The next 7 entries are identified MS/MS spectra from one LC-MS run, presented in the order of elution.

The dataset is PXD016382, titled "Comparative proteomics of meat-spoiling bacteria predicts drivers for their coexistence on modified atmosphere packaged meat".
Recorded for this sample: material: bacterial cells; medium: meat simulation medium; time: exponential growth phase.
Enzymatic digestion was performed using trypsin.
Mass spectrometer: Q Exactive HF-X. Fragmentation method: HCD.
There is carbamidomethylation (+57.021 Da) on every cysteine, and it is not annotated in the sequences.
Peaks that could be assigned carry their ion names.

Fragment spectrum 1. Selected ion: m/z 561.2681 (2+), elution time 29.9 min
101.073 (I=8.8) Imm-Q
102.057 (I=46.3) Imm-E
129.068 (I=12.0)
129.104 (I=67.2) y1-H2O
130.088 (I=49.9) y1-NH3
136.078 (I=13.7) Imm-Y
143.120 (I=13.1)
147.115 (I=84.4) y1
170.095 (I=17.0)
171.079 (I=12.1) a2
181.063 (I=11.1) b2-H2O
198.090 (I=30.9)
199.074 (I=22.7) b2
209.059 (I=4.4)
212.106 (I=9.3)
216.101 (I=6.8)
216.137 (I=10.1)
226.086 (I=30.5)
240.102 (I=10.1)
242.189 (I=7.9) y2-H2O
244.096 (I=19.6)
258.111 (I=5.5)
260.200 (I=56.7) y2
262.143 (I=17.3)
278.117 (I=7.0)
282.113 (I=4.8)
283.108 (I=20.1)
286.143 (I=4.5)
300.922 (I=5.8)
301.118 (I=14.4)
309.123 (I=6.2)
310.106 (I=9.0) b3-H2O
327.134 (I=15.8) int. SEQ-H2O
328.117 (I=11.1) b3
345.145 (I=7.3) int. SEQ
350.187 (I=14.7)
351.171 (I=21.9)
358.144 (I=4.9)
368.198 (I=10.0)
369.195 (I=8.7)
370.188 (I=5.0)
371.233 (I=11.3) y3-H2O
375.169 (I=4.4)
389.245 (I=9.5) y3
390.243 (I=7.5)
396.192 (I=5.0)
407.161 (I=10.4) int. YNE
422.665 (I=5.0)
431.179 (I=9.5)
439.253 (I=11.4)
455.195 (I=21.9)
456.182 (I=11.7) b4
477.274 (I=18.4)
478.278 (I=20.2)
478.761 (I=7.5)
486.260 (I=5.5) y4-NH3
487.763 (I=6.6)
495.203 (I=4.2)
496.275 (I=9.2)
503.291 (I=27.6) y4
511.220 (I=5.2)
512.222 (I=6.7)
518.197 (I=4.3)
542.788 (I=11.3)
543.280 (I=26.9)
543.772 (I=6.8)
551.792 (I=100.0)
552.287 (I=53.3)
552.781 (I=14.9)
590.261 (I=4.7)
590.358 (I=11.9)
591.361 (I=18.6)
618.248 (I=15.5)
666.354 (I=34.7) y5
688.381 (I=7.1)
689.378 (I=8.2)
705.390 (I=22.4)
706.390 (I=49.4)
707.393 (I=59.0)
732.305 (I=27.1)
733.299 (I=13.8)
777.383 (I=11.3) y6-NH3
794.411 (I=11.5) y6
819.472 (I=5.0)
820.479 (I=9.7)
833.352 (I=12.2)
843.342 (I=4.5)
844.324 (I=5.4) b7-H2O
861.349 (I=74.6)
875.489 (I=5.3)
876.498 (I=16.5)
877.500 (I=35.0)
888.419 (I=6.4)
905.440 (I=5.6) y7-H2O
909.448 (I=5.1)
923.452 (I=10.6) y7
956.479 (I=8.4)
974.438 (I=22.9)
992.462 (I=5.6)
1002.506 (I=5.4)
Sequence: (pyro)-QSEQYNELK (almost certain, 99%)
Mods: cyclisation to pyroglutamate on the N-terminus; Theoretical neutral mass: 1120.5037 Da; Share of listed intensity explained: 34%
Probably co-isolated: ENGIDLSKDK [z=2] - 244.096 b2, 262.143 y2, 301.118 b3, 390.243 y3, 477.274 y4, 590.358 y5, 705.390 y6, 875.489 y8

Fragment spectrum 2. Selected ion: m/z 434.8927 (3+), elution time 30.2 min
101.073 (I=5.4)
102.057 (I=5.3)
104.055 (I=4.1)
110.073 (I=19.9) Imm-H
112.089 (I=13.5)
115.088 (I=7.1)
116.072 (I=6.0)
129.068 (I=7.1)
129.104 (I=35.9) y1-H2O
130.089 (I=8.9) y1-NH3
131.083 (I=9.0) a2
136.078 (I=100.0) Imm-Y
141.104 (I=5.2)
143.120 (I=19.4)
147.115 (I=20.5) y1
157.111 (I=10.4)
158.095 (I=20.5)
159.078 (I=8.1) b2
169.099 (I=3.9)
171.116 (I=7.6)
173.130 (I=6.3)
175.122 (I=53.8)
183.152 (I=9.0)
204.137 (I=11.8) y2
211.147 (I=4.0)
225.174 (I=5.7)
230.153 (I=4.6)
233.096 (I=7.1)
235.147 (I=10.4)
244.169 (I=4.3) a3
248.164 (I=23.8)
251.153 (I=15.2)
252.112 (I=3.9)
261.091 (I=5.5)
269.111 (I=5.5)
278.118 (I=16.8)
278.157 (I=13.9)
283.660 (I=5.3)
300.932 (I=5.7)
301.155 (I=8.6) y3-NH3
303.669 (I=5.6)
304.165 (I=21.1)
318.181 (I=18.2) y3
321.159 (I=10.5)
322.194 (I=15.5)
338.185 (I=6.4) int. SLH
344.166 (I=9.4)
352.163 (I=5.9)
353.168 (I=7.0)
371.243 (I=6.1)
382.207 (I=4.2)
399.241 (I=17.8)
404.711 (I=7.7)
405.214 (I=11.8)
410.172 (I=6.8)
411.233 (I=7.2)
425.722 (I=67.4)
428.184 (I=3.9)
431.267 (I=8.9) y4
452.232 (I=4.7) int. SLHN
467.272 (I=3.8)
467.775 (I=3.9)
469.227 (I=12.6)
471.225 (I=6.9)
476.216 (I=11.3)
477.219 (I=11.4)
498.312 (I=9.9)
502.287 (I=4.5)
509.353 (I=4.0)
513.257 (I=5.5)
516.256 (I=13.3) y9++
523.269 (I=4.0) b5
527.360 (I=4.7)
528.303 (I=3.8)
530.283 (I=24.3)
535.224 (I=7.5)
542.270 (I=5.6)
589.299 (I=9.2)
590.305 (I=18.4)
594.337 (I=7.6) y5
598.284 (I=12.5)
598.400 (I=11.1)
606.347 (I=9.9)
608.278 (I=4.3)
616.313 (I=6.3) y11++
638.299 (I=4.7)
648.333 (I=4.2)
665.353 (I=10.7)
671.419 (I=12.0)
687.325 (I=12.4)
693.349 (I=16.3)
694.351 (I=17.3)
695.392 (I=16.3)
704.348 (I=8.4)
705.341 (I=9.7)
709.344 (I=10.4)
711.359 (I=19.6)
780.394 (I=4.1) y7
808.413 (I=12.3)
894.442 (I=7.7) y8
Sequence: ASLHNADYINGK (almost certain, 99%)
Mods: none; Theoretical neutral mass: 1301.6364 Da; Share of listed intensity explained: 26%

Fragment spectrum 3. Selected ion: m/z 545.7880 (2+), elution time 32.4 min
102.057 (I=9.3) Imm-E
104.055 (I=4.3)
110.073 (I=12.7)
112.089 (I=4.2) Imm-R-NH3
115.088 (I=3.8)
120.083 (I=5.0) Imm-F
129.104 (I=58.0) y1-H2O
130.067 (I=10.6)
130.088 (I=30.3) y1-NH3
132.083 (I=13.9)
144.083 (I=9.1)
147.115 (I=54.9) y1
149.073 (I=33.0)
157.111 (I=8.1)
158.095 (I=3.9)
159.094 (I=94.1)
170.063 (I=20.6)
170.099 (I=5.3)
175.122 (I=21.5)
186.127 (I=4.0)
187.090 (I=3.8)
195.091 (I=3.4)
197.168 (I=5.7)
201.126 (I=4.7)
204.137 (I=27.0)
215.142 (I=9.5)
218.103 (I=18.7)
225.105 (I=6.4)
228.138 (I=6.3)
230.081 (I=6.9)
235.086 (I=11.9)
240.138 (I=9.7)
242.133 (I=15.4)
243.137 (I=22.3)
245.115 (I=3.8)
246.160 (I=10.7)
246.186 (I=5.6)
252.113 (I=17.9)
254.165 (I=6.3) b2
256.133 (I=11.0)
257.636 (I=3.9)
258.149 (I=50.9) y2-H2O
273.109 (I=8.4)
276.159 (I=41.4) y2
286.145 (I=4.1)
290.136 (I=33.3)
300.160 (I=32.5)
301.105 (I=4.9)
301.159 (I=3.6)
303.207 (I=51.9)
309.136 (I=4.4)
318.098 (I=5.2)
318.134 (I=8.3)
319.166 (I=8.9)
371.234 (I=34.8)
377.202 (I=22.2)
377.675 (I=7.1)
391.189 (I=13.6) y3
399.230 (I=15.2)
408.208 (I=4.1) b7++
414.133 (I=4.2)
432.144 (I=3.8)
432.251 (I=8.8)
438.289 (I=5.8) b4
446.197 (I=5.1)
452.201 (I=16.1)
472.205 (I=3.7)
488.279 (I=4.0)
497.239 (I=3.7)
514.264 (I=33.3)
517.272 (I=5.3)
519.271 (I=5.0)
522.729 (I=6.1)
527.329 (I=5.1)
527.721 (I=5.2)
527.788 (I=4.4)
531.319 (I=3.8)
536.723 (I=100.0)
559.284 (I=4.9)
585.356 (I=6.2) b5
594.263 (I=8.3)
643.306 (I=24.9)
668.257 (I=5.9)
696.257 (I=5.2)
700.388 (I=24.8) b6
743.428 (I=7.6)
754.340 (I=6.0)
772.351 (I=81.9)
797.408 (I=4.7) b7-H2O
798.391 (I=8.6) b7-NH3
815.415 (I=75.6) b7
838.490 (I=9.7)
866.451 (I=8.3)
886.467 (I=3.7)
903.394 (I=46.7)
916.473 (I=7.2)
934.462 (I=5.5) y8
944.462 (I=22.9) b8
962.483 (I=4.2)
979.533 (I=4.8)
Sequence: RPLAFDDEK (almost certain, 99%)
Mods: none; Theoretical neutral mass: 1089.5455 Da; Share of listed intensity explained: 27%
Probably co-isolated: WMEEHMAR [z=2] - 175.122 y1, 246.160 y2, 318.134 b2, 377.202 y3, 514.264 y4, 643.306 y5, 772.351 y6, 903.394 y7

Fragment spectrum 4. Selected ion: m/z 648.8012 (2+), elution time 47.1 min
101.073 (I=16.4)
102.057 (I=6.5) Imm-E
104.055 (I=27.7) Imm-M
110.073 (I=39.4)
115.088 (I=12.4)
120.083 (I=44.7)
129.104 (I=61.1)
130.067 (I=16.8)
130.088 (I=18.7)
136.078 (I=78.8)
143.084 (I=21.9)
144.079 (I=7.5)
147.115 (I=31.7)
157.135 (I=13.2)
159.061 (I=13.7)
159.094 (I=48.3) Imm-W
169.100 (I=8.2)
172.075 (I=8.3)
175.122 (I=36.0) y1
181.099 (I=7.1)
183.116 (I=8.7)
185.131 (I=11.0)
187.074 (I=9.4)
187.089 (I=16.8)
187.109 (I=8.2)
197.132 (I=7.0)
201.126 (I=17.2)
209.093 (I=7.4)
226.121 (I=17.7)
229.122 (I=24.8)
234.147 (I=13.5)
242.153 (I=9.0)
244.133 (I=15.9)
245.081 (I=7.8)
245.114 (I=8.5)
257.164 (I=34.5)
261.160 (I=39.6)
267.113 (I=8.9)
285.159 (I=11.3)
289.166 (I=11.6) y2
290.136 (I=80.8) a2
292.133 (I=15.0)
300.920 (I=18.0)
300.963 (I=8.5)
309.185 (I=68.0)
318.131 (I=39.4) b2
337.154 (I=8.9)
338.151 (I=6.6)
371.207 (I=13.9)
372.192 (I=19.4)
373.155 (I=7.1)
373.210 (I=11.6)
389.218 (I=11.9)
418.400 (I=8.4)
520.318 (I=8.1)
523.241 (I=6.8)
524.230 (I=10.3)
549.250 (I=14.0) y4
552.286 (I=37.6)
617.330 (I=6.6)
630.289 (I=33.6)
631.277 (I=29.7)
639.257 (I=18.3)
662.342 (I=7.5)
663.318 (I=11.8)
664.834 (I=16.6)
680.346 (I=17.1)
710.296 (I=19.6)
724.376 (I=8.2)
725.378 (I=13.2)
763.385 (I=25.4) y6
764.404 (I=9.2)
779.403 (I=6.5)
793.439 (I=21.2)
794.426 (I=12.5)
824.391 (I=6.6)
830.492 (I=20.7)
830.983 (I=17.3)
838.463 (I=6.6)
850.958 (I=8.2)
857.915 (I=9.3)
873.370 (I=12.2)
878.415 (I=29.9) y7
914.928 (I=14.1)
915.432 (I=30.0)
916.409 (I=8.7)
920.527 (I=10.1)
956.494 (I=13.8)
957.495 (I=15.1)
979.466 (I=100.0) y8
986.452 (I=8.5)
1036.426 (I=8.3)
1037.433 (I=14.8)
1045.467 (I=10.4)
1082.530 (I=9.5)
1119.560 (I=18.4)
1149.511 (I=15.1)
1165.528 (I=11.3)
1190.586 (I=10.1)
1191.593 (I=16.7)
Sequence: MWTDITMENR (almost certain, 99%)
Mods: none; Theoretical neutral mass: 1295.5638 Da; Share of listed intensity explained: 22%

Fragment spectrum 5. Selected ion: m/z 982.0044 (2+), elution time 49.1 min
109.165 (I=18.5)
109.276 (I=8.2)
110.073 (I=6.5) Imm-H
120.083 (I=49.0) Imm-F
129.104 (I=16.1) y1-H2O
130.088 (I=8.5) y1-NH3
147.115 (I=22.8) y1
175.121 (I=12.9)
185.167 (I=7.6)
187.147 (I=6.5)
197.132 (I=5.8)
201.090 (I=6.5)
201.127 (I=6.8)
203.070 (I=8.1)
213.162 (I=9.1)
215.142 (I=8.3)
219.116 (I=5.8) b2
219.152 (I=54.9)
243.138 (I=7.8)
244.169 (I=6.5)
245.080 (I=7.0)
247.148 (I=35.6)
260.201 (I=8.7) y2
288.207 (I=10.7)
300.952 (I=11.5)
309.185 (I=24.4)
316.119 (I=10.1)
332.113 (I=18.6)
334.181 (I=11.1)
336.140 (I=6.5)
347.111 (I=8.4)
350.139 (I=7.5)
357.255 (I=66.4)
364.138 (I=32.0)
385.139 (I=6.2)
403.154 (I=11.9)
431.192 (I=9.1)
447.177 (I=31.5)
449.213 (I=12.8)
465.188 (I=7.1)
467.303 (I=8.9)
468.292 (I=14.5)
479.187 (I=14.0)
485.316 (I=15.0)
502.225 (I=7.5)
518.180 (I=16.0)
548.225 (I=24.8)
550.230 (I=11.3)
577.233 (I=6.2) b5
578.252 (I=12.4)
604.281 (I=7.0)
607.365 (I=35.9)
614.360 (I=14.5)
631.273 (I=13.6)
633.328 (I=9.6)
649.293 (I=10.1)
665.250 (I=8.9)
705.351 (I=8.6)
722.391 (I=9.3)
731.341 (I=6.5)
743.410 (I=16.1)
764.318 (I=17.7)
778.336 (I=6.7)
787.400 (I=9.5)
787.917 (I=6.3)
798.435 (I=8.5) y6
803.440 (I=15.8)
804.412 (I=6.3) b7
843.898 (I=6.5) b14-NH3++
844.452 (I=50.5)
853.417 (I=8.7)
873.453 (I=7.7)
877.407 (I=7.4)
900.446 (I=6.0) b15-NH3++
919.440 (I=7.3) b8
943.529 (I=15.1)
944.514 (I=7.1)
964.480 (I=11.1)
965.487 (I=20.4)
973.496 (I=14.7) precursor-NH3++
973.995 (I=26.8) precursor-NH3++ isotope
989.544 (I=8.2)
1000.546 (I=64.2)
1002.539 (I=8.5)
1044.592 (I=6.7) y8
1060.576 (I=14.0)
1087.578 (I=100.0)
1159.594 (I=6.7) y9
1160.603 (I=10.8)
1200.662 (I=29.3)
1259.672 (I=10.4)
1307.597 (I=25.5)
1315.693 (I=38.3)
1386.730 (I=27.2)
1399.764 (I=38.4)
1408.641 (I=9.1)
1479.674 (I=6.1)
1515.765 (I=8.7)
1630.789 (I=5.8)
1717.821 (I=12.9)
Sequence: AFDNEKVDFVWNHTIK (highly likely, 90%)
Mods: none; Theoretical neutral mass: 1961.9636 Da; Share of listed intensity explained: 14%

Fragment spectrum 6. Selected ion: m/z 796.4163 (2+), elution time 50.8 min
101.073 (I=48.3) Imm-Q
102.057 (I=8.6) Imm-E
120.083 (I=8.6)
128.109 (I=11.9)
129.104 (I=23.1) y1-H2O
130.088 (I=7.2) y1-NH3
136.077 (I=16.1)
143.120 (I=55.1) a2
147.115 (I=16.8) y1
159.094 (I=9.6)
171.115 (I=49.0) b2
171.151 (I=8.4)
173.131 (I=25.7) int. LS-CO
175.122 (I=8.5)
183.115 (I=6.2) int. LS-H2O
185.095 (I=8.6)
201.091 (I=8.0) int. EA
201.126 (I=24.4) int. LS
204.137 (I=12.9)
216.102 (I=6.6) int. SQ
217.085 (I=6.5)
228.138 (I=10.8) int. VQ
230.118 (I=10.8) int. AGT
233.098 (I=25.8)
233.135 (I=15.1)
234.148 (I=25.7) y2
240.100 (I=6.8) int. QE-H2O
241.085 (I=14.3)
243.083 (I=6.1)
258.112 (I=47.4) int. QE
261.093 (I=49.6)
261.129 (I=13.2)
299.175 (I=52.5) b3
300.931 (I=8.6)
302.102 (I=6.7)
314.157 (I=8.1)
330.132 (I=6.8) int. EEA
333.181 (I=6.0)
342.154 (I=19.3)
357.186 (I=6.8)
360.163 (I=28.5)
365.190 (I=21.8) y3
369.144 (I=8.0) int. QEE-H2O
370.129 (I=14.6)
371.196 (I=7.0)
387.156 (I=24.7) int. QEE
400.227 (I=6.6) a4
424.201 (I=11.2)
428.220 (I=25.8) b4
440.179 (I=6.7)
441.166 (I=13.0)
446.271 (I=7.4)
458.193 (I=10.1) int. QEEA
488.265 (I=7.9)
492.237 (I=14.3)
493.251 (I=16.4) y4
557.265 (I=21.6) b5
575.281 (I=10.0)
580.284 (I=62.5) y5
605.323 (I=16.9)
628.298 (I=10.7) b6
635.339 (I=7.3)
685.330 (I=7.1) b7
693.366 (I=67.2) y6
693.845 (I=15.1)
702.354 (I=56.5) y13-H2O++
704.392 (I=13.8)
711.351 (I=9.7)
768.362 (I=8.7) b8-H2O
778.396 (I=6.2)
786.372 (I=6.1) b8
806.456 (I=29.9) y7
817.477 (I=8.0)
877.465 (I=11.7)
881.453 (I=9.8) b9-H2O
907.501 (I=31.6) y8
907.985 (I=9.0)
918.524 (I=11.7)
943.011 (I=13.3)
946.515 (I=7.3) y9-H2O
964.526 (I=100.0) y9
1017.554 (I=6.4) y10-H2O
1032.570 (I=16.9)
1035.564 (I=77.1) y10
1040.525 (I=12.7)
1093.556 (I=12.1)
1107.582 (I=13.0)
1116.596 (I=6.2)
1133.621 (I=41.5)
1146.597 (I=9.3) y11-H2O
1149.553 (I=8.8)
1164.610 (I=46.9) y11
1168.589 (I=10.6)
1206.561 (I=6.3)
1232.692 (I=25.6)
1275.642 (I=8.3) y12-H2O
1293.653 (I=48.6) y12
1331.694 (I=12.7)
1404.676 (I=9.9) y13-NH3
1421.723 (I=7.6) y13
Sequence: AVQEEAGTILSQMSK (almost certain, 99%)
Mods: none; Theoretical neutral mass: 1590.7923 Da; Share of listed intensity explained: 64%
Probably co-isolated: EMVVTNTIVLTEDK [z=2] - 261.093 b2, 360.163 b3, 492.237 y4, 605.323 y5, 704.392 y6, 817.477 y7, 918.524 y8, 1032.570 y9, 1133.621 y10, 1232.692 y11

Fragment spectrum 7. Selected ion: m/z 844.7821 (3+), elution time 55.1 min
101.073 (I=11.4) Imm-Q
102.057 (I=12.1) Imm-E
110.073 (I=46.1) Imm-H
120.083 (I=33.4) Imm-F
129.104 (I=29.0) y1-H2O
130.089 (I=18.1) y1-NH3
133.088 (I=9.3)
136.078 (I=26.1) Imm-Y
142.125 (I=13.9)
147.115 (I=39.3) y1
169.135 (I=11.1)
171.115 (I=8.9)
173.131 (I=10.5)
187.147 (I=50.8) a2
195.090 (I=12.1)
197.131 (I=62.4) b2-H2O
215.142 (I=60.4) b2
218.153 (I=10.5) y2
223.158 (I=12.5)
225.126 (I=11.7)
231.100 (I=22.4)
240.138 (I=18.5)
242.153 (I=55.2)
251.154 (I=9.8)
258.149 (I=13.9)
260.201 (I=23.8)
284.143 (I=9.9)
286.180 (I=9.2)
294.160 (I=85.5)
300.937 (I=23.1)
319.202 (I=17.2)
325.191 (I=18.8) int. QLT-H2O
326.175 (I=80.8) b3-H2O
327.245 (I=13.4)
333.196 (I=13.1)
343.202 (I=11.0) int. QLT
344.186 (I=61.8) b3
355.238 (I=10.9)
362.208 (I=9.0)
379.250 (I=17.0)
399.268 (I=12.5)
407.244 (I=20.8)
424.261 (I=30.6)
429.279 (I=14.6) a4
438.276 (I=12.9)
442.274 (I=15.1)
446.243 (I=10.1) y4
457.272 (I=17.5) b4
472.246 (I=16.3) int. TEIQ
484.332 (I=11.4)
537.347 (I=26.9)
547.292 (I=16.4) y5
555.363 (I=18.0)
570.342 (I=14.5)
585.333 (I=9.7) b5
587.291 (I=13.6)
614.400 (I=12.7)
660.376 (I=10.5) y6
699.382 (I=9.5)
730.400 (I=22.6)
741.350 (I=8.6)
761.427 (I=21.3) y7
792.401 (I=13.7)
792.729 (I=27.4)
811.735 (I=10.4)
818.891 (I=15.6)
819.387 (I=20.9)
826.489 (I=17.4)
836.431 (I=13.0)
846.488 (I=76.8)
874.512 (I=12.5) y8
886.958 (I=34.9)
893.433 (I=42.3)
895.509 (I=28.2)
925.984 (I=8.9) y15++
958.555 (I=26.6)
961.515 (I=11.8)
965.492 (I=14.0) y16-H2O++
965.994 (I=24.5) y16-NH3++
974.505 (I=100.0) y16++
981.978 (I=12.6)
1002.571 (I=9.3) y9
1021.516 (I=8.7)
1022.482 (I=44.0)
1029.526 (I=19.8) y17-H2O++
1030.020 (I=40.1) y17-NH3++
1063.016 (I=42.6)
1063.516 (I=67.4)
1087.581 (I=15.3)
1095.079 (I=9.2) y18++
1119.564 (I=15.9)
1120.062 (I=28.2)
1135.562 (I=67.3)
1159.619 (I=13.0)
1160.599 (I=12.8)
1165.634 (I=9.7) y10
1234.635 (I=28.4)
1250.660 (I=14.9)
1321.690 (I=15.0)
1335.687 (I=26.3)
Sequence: ITEIQPWFNHTYQLTLTNNAK (almost certain, 99%)
Mods: none; Theoretical neutral mass: 2531.2809 Da; Share of listed intensity explained: 40%
Probably co-isolated: VGHIGMYRDETTFEPVEYFIK [z=3] - 260.201 y2, 294.160 b3, 407.244 b4, 699.382 y5, 895.509 y7